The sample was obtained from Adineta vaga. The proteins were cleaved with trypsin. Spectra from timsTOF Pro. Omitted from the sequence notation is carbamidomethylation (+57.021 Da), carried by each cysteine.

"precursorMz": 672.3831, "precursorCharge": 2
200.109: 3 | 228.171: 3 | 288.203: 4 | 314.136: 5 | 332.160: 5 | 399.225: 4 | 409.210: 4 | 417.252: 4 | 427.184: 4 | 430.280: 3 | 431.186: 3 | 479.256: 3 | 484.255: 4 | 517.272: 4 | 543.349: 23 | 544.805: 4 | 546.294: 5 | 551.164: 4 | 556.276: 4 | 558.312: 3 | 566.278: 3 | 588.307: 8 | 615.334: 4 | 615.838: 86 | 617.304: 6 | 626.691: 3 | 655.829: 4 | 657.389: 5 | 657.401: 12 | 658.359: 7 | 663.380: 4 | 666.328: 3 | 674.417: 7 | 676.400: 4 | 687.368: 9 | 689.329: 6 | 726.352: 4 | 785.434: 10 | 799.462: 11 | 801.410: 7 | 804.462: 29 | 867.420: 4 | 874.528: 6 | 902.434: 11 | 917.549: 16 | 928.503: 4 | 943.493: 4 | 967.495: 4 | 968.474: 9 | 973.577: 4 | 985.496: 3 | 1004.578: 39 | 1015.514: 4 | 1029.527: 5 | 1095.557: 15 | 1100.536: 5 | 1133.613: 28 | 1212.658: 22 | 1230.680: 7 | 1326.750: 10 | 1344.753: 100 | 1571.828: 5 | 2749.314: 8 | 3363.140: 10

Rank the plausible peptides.
1) IPESLFNPSIVK (confidence 0.99)

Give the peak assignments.
y2-18 at 228.171, PES internal at 314.136, b4-18 at 409.210, y5 at 543.349, y10-18^2 at 558.312, y11^2 at 615.838, y6 at 657.389, prec-18^2 at 663.380, b6 at 687.368, b7 at 801.410, y7 at 804.462, y8 at 917.549, b9-18 at 967.495, b9-17 at 968.474, b9 at 985.496, y9 at 1004.578, y10 at 1133.613, y11-18 at 1212.658, y11 at 1230.680

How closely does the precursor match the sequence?
Since the calculated m/z is 672.3821, the error works out to +1.5 ppm.

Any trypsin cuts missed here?
Zero missed sites.

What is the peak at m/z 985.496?
Peak m/z 985.496 -> b9: the first 9 residues (IPESLFNPS), charge 1+.

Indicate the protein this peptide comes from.
Uncharacterized protein (EDS130_LOCUS9318, A0A813Z097, Adineta ricciae), residues 307 to 318 (shared; other genes: 4).